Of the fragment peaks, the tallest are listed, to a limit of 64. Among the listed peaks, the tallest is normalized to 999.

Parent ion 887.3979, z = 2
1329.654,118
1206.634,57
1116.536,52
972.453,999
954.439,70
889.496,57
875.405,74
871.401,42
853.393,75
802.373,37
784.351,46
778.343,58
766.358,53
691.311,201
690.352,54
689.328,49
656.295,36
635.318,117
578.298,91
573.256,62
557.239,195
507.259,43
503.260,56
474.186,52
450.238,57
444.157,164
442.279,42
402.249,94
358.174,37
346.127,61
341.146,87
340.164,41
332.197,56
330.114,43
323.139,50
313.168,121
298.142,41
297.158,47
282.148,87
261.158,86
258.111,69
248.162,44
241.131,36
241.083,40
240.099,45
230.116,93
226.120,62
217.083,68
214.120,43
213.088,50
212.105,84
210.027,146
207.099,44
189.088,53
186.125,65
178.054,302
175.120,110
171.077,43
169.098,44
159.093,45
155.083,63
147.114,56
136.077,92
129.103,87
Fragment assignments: 972.453 y11 | 691.311 y8 | 282.148 int(PPS) | 875.405 y10 | 954.439 y11-H2O | 573.256 b5 | 226.120 int(PAG) | 346.127 int(SEE) | 778.343 y9 | 450.238 int(PPSPA) | 189.088 y2-H2O | 474.186 int(SEEQ) | 297.158 int(PAGA) | 784.351 b7-H2O | 169.098 b2-H2O | 207.099 y2 | 507.259 int(PPSPAG) | 298.142 b3-H2O | 340.164 int(QTQ-H2O) | 802.373 b7 | 358.174 int(QTQ) | 656.295 b6-H2O
Leading candidate: VSEEQTQPPSPAGAGMST (probable)
Precursor error: -4.2 ppm | Bond coverage: 6 of 17 | Protein match: Gamma-interferon-inducible protein 16 (IFI16, Q16666) | Organism: Homo sapiens | Precursor neutral mass: 1772.781 Da | Residues whose order the peaks leave open: V1-Q5, T6-Q7, P11-M16, S17-T18

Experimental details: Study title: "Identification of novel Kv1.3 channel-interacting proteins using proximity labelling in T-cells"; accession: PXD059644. organism=Homo sapiens. Sample details: strain: Jurkat clone E6-1; material: cells; medium: RPMI-1640 with 10% FBS. Enzyme: trypsin. The spectra were recorded on Q Exactive. The software merged each recognised isotope cluster into one peak at charge 1.